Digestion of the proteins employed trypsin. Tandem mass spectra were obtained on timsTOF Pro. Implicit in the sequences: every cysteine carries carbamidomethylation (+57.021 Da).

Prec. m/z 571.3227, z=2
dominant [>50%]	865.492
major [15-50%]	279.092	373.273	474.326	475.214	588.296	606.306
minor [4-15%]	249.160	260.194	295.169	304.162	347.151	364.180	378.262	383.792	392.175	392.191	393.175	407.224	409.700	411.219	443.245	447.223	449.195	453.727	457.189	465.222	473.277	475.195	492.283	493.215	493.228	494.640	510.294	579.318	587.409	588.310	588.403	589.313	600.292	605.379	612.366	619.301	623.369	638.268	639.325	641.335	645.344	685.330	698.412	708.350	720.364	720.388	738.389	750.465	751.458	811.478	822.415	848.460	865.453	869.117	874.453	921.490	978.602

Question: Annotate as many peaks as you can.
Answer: y2 +LK at 260.194, y3 +L at 373.273, y4 +T at 474.326, y5 +L at 587.409, y6 +Y at 750.465, y7 +D at 865.492, y8 +I at 978.602, b3 +YID at 392.175, y7-NH3 at 848.460, a2 at 249.160, a3 at 364.180, int(DYLT) at 493.228

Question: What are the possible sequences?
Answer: YIDYLTLLK
Match confidence: 99%